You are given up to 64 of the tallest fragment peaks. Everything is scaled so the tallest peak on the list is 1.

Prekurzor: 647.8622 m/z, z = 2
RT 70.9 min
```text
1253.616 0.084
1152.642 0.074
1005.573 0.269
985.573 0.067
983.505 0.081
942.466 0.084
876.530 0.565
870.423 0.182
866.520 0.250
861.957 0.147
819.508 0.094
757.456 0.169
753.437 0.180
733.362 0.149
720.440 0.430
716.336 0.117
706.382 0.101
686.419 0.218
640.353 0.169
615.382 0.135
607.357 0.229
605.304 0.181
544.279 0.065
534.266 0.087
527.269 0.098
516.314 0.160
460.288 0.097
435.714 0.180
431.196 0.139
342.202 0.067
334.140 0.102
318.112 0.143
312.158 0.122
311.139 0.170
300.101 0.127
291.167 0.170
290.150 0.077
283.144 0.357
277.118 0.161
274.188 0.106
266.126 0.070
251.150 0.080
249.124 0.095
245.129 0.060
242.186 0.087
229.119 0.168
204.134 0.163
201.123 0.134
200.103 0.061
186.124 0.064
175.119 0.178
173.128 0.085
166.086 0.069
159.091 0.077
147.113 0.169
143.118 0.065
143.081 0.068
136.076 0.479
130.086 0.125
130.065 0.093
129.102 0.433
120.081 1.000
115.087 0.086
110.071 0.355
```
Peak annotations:
115.087	a2
120.081	Imm-F
143.081	b2
175.119	y1
290.150	b3
334.140	FEG internal
460.288	y4
607.357	y5
720.440	y6
819.508	y7
876.530	y8
1005.573	y9
1152.642	y10
Likeliest peptide: AAFEGVLFTAIR (99%)
Calculated monoisotopic mass: 1293.7081 Da
Matched intensity: 31%
Bonds covered: 8 of 11
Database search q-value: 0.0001
Protein match: UDP-N-acetylmuramoyl-tripeptide--D-alanyl-D-alanine ligase (murF, A0A857DLD1)
Residues: 32-43
Protein's organism: Dehalobacter restrictus
Measured neutral mass: 1293.710 Da

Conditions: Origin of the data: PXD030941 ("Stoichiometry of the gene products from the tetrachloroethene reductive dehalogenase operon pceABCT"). This sample is of Dehalobacter restrictus origin. Proteins were subjected to digestion with trypsin. Fragmentation by HCD; spectra measured on Orbitrap Exploris 480.